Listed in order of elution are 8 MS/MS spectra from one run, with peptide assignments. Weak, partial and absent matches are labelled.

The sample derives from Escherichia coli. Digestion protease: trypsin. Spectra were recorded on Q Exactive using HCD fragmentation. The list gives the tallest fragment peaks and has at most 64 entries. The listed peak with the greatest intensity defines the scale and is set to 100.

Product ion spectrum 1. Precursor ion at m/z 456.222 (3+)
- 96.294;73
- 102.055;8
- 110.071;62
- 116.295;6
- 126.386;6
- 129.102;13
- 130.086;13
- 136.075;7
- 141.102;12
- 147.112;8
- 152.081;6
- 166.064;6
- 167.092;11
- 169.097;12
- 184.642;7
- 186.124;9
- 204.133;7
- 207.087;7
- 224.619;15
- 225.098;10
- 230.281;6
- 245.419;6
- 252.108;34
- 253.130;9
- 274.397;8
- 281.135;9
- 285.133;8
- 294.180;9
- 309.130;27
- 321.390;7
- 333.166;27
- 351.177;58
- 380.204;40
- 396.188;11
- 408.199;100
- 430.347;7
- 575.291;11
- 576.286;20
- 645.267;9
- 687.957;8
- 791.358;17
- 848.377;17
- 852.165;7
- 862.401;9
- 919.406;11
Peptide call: HNVPAGSESH(cam)FK
Conf.: 70%
Fragment assignments:
- 96.294;73 (unassigned)
- 102.055;8 (E immonium)
- 110.071;62 (H immonium)
- 116.295;6 (unassigned)
- 126.386;6 (unassigned)
- 129.102;13 (y1-18)
- 130.086;13 (y1-17)
- 136.075;7 (unassigned)
- 141.102;12 (unassigned)
- 147.112;8 (y1)
- 152.081;6 (unassigned)
- 166.064;6 (unassigned)
- 167.092;11 (unassigned)
- 169.097;12 (unassigned)
- 184.642;7 (unassigned)
- 186.124;9 (unassigned)
- 204.133;7 (unassigned)
- 207.087;7 (unassigned)
- 224.619;15 (b4(2+))
- 225.098;10 (unassigned)
- 230.281;6 (unassigned)
- 245.419;6 (unassigned)
- 252.108;34 (b2)
- 253.130;9 (unassigned)
- 274.397;8 (unassigned)
- 281.135;9 (unassigned)
- 285.133;8 (unassigned)
- 294.180;9 (y2)
- 309.130;27 (unassigned)
- 321.390;7 (unassigned)
- 333.166;27 (b3-18)
- 351.177;58 (b3)
- 380.204;40 (unassigned)
- 396.188;11 (y6(2+))
- 408.199;100 (unassigned)
- 430.347;7 (unassigned)
- 575.291;11 (y4)
- 576.286;20 (b6)
- 645.267;9 (unassigned)
- 687.957;8 (unassigned)
- 791.358;17 (y6)
- 848.377;17 (y7)
- 852.165;7 (unassigned)
- 862.401;9 (unassigned)
- 919.406;11 (unassigned)

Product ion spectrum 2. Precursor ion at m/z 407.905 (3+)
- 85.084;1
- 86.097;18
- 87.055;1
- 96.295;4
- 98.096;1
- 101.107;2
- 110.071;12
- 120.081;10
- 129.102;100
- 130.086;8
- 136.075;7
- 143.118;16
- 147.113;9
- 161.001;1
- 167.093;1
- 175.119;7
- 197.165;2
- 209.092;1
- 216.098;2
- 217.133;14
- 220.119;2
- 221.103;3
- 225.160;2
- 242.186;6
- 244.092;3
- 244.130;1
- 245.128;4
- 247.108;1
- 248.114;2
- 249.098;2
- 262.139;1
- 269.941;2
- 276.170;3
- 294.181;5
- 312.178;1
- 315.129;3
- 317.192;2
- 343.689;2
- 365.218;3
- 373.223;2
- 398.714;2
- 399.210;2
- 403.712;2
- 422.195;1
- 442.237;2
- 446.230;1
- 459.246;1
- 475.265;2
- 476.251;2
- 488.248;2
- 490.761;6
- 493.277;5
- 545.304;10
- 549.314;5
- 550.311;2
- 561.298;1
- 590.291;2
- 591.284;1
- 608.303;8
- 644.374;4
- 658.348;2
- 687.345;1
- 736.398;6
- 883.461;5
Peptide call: IKPFKN(deam)QAFK
Conf.: 99%
Mods: deamidation on N6
Calculated mass: 1220.6917 Da
Residues the ladder does not order: I1-K2
Fragment assignments:
- 85.084;1 (unassigned)
- 86.097;18 (L/I immonium)
- 87.055;1 (unassigned)
- 96.295;4 (unassigned)
- 98.096;1 (unassigned)
- 101.107;2 (K immonium)
- 110.071;12 (unassigned)
- 120.081;10 (F immonium)
- 129.102;100 (y1-18)
- 130.086;8 (y1-17)
- 136.075;7 (unassigned)
- 143.118;16 (unassigned)
- 147.113;9 (y1)
- 161.001;1 (unassigned)
- 167.093;1 (unassigned)
- 175.119;7 (unassigned)
- 197.165;2 (unassigned)
- 209.092;1 (unassigned)
- 216.098;2 (unassigned)
- 217.133;14 (unassigned)
- 220.119;2 (unassigned)
- 221.103;3 (unassigned)
- 225.160;2 (b2-17)
- 242.186;6 (b2)
- 244.092;3 (unassigned)
- 244.130;1 (unassigned)
- 245.128;4 (unassigned)
- 247.108;1 (unassigned)
- 248.114;2 (unassigned)
- 249.098;2 (unassigned)
- 262.139;1 (unassigned)
- 269.941;2 (unassigned)
- 276.170;3 (y2-18)
- 294.181;5 (y2)
- 312.178;1 (unassigned)
- 315.129;3 (N(deam)QA internal)
- 317.192;2 (unassigned)
- 343.689;2 (unassigned)
- 365.218;3 (y3)
- 373.223;2 (KPF internal)
- 398.714;2 (unassigned)
- 399.210;2 (unassigned)
- 403.712;2 (unassigned)
- 422.195;1 (unassigned)
- 442.237;2 (y7(2+))
- 446.230;1 (unassigned)
- 459.246;1 (unassigned)
- 475.265;2 (y4-18)
- 476.251;2 (y4-17)
- 488.248;2 (PFKN(deam) internal)
- 490.761;6 (y8(2+))
- 493.277;5 (y4)
- 545.304;10 (unassigned)
- 549.314;5 (unassigned)
- 550.311;2 (unassigned)
- 561.298;1 (unassigned)
- 590.291;2 (unassigned)
- 591.284;1 (unassigned)
- 608.303;8 (y5)
- 644.374;4 (unassigned)
- 658.348;2 (unassigned)
- 687.345;1 (PFKN(deam)QA internal)
- 736.398;6 (y6)
- 883.461;5 (y7)

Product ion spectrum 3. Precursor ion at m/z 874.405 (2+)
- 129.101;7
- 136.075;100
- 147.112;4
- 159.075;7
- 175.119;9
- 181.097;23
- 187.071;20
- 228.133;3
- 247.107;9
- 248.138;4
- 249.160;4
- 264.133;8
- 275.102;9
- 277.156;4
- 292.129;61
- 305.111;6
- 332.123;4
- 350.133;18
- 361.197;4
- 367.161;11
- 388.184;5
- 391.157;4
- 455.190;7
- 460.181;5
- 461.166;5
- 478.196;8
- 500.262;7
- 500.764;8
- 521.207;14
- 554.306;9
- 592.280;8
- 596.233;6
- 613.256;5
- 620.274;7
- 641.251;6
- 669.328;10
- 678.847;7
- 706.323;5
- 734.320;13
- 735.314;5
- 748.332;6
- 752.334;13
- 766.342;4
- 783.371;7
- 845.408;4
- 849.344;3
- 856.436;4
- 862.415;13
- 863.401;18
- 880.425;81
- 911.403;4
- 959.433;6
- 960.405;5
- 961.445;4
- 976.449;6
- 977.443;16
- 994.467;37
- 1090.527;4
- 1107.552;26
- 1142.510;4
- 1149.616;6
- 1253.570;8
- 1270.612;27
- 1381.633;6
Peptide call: GEYQYLNPNDH(cam)VNK
Conf.: 70%
Fragment assignments:
- 129.101;7 (y1-18)
- 136.075;100 (Y immonium)
- 147.112;4 (y1)
- 159.075;7 (a2)
- 175.119;9 (unassigned)
- 181.097;23 (unassigned)
- 187.071;20 (b2)
- 228.133;3 (LN internal)
- 247.107;9 (unassigned)
- 248.138;4 (unassigned)
- 249.160;4 (YL-28 internal)
- 264.133;8 (YQ-28 internal)
- 275.102;9 (unassigned)
- 277.156;4 (YL internal)
- 292.129;61 (YQ internal)
- 305.111;6 (unassigned)
- 332.123;4 (b3-18)
- 350.133;18 (b3)
- 361.197;4 (unassigned)
- 367.161;11 (unassigned)
- 388.184;5 (unassigned)
- 391.157;4 (unassigned)
- 455.190;7 (YQY internal)
- 460.181;5 (b4-18)
- 461.166;5 (b4-17)
- 478.196;8 (b4)
- 500.262;7 (unassigned)
- 500.764;8 (unassigned)
- 521.207;14 (PNDH(cam) internal)
- 554.306;9 (y4)
- 592.280;8 (unassigned)
- 596.233;6 (unassigned)
- 613.256;5 (a5)
- 620.274;7 (PNDH(cam)V internal)
- 641.251;6 (b5)
- 669.328;10 (y5)
- 678.847;7 (unassigned)
- 706.323;5 (unassigned)
- 734.320;13 (PNDH(cam)VN internal)
- 735.314;5 (b12-18(2+))
- 748.332;6 (unassigned)
- 752.334;13 (unassigned)
- 766.342;4 (y6-17)
- 783.371;7 (y6)
- 845.408;4 (unassigned)
- 849.344;3 (unassigned)
- 856.436;4 (unassigned)
- 862.415;13 (y7-18)
- 863.401;18 (y7-17)
- 880.425;81 (y7)
- 911.403;4 (unassigned)
- 959.433;6 (unassigned)
- 960.405;5 (unassigned)
- 961.445;4 (unassigned)
- 976.449;6 (y8-18)
- 977.443;16 (y8-17)
- 994.467;37 (y8)
- 1090.527;4 (y9-17)
- 1107.552;26 (y9)
- 1142.510;4 (unassigned)
- 1149.616;6 (unassigned)
- 1253.570;8 (unassigned)
- 1270.612;27 (y10)
- 1381.633;6 (y11-17)

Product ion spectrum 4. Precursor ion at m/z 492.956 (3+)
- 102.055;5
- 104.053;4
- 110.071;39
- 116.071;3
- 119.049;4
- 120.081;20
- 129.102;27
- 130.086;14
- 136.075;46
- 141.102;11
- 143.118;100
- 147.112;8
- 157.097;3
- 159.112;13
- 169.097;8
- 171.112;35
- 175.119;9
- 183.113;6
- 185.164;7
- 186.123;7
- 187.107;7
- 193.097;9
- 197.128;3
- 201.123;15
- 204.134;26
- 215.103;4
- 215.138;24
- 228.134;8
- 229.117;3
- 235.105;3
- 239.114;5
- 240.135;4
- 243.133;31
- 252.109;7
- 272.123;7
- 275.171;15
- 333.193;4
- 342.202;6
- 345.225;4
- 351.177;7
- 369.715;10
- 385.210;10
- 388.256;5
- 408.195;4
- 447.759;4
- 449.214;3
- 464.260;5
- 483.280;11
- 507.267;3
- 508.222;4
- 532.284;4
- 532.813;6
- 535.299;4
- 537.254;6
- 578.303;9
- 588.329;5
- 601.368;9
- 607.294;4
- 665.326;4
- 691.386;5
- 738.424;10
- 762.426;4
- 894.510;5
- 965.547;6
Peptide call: unidentified

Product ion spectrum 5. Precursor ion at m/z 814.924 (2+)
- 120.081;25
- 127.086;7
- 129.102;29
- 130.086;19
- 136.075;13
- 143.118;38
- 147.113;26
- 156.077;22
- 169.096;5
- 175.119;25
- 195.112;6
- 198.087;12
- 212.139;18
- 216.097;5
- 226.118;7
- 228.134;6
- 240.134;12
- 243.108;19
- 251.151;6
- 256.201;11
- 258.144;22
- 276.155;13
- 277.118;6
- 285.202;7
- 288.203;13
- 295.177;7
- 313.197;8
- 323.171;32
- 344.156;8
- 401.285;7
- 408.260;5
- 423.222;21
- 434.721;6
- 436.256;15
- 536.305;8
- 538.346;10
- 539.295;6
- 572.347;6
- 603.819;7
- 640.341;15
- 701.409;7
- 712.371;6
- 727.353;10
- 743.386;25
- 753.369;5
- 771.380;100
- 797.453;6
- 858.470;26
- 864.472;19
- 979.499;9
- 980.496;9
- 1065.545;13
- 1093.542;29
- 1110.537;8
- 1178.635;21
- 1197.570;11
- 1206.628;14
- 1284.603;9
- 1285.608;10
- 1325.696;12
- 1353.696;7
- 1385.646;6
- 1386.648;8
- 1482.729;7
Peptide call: (cam)-RVPETMPPQLFEK
Conf.: 55%
Fragment assignments:
- 120.081;25 (F immonium)
- 127.086;7 (unassigned)
- 129.102;29 (y1-18)
- 130.086;19 (y1-17)
- 136.075;13 (unassigned)
- 143.118;38 (unassigned)
- 147.113;26 (y1)
- 156.077;22 (unassigned)
- 169.096;5 (unassigned)
- 175.119;25 (unassigned)
- 195.112;6 (PP internal)
- 198.087;12 (unassigned)
- 212.139;18 (unassigned)
- 216.097;5 (unassigned)
- 226.118;7 (PQ internal)
- 228.134;6 (unassigned)
- 240.134;12 (unassigned)
- 243.108;19 (unassigned)
- 251.151;6 (unassigned)
- 256.201;11 (unassigned)
- 258.144;22 (y2-18)
- 276.155;13 (y2)
- 277.118;6 (FE internal)
- 285.202;7 (a2)
- 288.203;13 (unassigned)
- 295.177;7 (unassigned)
- 313.197;8 (b2)
- 323.171;32 (PPQ internal)
- 344.156;8 (unassigned)
- 401.285;7 (unassigned)
- 408.260;5 (unassigned)
- 423.222;21 (y3)
- 434.721;6 (b7(2+))
- 436.256;15 (PPQL internal)
- 536.305;8 (y4)
- 538.346;10 (unassigned)
- 539.295;6 (b4)
- 572.347;6 (unassigned)
- 603.819;7 (b10(2+))
- 640.341;15 (b5)
- 701.409;7 (unassigned)
- 712.371;6 (unassigned)
- 727.353;10 (unassigned)
- 743.386;25 (a6)
- 753.369;5 (b6-18)
- 771.380;100 (b6)
- 797.453;6 (unassigned)
- 858.470;26 (y7)
- 864.472;19 (unassigned)
- 979.499;9 (unassigned)
- 980.496;9 (unassigned)
- 1065.545;13 (a9)
- 1093.542;29 (b9)
- 1110.537;8 (unassigned)
- 1178.635;21 (a10)
- 1197.570;11 (unassigned)
- 1206.628;14 (b10)
- 1284.603;9 (unassigned)
- 1285.608;10 (unassigned)
- 1325.696;12 (a11)
- 1353.696;7 (b11)
- 1385.646;6 (unassigned)
- 1386.648;8 (unassigned)
- 1482.729;7 (b12)

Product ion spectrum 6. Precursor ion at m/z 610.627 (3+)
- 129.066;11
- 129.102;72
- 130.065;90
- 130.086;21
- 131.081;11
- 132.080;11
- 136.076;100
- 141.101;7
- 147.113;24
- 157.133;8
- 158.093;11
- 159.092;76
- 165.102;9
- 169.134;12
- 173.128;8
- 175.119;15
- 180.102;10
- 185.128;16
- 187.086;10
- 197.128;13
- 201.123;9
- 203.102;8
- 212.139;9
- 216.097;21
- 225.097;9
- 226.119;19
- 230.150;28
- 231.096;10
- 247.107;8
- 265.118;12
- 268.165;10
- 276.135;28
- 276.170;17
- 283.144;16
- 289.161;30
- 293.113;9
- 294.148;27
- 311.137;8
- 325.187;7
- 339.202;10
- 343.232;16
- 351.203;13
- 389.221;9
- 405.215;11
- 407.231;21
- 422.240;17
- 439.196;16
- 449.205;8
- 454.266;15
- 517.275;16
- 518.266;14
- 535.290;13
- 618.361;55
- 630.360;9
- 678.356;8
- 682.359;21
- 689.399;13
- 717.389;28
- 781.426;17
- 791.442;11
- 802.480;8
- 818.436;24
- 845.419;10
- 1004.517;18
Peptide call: FKEYWTEYFQIM(ox)K with an M+1 precursor
Conf.: 99%
Mods: oxidation on M12
Calculated mass: 1827.8542 Da
Residues the ladder does not order: F1-K2, Y4-E7
Fragment assignments:
- 129.066;11 (unassigned)
- 129.102;72 (y1-18)
- 130.065;90 (unassigned)
- 130.086;21 (y1-17)
- 131.081;11 (unassigned)
- 132.080;11 (unassigned)
- 136.076;100 (Y immonium)
- 141.101;7 (unassigned)
- 147.113;24 (y1)
- 157.133;8 (unassigned)
- 158.093;11 (unassigned)
- 159.092;76 (W immonium)
- 165.102;9 (unassigned)
- 169.134;12 (unassigned)
- 173.128;8 (unassigned)
- 175.119;15 (unassigned)
- 180.102;10 (unassigned)
- 185.128;16 (unassigned)
- 187.086;10 (unassigned)
- 197.128;13 (unassigned)
- 201.123;9 (unassigned)
- 203.102;8 (unassigned)
- 212.139;9 (unassigned)
- 216.097;21 (unassigned)
- 225.097;9 (unassigned)
- 226.119;19 (unassigned)
- 230.150;28 (y2-64)
- 231.096;10 (unassigned)
- 247.107;8 (unassigned)
- 265.118;12 (unassigned)
- 268.165;10 (unassigned)
- 276.135;28 (y2-18)
- 276.170;17 (b2)
- 283.144;16 (unassigned)
- 289.161;30 (unassigned)
- 293.113;9 (unassigned)
- 294.148;27 (y2)
- 311.137;8 (unassigned)
- 325.187;7 (unassigned)
- 339.202;10 (unassigned)
- 343.232;16 (y3-64)
- 351.203;13 (unassigned)
- 389.221;9 (y3-18)
- 405.215;11 (b3)
- 407.231;21 (y3)
- 422.240;17 (unassigned)
- 439.196;16 (YFQ internal)
- 449.205;8 (unassigned)
- 454.266;15 (unassigned)
- 517.275;16 (unassigned)
- 518.266;14 (y4-17)
- 535.290;13 (y4)
- 618.361;55 (y5-64)
- 630.360;9 (unassigned)
- 678.356;8 (unassigned)
- 682.359;21 (y5)
- 689.399;13 (unassigned)
- 717.389;28 (unassigned)
- 781.426;17 (y6-64)
- 791.442;11 (unassigned)
- 802.480;8 (unassigned)
- 818.436;24 (unassigned)
- 845.419;10 (y6)
- 1004.517;18 (unassigned)

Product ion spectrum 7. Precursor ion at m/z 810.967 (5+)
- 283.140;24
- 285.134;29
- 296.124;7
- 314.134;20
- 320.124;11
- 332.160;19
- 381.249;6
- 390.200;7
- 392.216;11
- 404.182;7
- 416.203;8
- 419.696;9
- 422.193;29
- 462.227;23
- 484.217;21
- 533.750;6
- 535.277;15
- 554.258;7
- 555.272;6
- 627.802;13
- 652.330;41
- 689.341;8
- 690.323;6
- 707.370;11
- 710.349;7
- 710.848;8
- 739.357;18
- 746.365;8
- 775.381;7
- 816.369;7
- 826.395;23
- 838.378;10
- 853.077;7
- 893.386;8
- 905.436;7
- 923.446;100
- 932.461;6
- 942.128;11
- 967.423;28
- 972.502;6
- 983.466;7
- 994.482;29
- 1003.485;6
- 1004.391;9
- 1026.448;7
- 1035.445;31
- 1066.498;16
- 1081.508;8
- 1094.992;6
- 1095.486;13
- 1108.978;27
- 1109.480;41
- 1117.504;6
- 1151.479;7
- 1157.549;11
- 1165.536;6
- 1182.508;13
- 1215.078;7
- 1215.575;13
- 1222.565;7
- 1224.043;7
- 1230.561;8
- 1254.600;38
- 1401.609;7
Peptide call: FHHISTDEVYGDLHSTDDFFTETTPYAPSSPYSASK with an M+1 precursor
Conf.: 99%
Mods: none
Calculated mass: 4048.7915 Da
Residues the ladder does not order: F1-H2, S5-D7, Y10-D12, L13-D18, T21-T24, S33-K36
Fragment assignments:
- 283.140;24 (unassigned)
- 285.134;29 (b2)
- 296.124;7 (unassigned)
- 314.134;20 (unassigned)
- 320.124;11 (unassigned)
- 332.160;19 (PYA internal)
- 381.249;6 (unassigned)
- 390.200;7 (unassigned)
- 392.216;11 (y4)
- 404.182;7 (b3-18)
- 416.203;8 (unassigned)
- 419.696;9 (b7(2+))
- 422.193;29 (b3)
- 462.227;23 (y9(2+))
- 484.217;21 (b8(2+))
- 533.750;6 (b9(2+))
- 535.277;15 (b4)
- 554.258;7 (unassigned)
- 555.272;6 (y5)
- 627.802;13 (y12(2+))
- 652.330;41 (y6)
- 689.341;8 (unassigned)
- 690.323;6 (unassigned)
- 707.370;11 (unassigned)
- 710.349;7 (unassigned)
- 710.848;8 (unassigned)
- 739.357;18 (y7)
- 746.365;8 (unassigned)
- 775.381;7 (unassigned)
- 816.369;7 (unassigned)
- 826.395;23 (y8)
- 838.378;10 (b7)
- 853.077;7 (unassigned)
- 893.386;8 (unassigned)
- 905.436;7 (y9-18)
- 923.446;100 (y9)
- 932.461;6 (unassigned)
- 942.128;11 (unassigned)
- 967.423;28 (b8)
- 972.502;6 (unassigned)
- 983.466;7 (unassigned)
- 994.482;29 (y10)
- 1003.485;6 (unassigned)
- 1004.391;9 (unassigned)
- 1026.448;7 (b18-18(2+))
- 1035.445;31 (b18(2+))
- 1066.498;16 (b9)
- 1081.508;8 (unassigned)
- 1094.992;6 (unassigned)
- 1095.486;13 (unassigned)
- 1108.978;27 (b19(2+))
- 1109.480;41 (b19(2+) iso1)
- 1117.504;6 (unassigned)
- 1151.479;7 (unassigned)
- 1157.549;11 (y11)
- 1165.536;6 (unassigned)
- 1182.508;13 (b20(2+))
- 1215.078;7 (unassigned)
- 1215.575;13 (unassigned)
- 1222.565;7 (unassigned)
- 1224.043;7 (b21-18(2+))
- 1230.561;8 (unassigned)
- 1254.600;38 (y12)
- 1401.609;7 (b12)

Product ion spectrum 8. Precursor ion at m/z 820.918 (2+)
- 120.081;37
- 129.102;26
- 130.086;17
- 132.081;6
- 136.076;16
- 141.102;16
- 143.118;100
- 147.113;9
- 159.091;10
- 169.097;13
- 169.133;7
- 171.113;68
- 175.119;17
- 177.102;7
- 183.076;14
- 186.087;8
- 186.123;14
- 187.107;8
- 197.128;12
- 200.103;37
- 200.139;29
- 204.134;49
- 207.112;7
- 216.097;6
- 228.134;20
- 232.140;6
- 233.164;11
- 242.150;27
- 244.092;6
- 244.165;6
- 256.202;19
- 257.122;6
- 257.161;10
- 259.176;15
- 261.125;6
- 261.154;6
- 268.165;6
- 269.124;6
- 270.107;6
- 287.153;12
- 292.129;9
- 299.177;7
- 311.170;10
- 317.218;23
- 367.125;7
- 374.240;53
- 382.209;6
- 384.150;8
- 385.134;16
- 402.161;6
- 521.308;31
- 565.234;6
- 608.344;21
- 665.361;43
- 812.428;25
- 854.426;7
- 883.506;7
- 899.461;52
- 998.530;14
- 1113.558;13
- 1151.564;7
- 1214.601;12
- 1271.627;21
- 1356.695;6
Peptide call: not identified